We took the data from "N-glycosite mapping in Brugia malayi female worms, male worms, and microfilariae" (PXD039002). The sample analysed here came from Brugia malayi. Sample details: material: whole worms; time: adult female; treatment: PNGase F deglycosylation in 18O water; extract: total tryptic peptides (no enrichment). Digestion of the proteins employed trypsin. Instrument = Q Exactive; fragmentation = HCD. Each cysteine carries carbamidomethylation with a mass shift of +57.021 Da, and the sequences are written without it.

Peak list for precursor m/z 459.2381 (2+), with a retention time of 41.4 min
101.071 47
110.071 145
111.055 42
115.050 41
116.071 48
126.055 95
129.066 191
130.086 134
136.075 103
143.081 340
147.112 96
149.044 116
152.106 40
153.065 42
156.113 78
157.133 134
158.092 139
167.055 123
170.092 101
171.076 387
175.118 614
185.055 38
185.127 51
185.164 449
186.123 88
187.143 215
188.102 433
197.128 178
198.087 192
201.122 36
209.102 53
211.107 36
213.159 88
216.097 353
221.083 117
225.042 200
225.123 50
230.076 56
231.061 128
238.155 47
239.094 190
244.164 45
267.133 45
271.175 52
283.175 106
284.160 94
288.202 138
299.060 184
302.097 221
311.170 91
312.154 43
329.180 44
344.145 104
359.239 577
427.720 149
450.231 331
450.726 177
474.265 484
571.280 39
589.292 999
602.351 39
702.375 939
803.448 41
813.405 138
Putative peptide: NTIDDAIR, 0.99
Calculated mass: 916.4614 Da | Source protein: Signal peptidase complex subunit 2 (bma-spcs-2, A0A0J9Y180) | Residues: 35-42 | Observed mass: 916.462 Da | Residues whose order the peaks leave open: N1-T2
Assignments:
175.118,y1 +R
288.202,y2 +I
359.239,y3 +A
474.265,y4 +D
589.292,y5 +D
702.375,y6 +I
216.097,b2 +NT
329.180,b3 +I
158.092,y1-NH3
271.175,y2-NH3
571.280,y5-H2O
198.087,b2-H2O
311.170,b3-H2O
312.154,b3-NH3
188.102,a2
450.231,parent-H2O^2
450.726,parent-NH3^2
157.133,internal AI-CO
185.127,internal AI
231.061,internal DD
302.097,internal DDA
344.145,internal IDD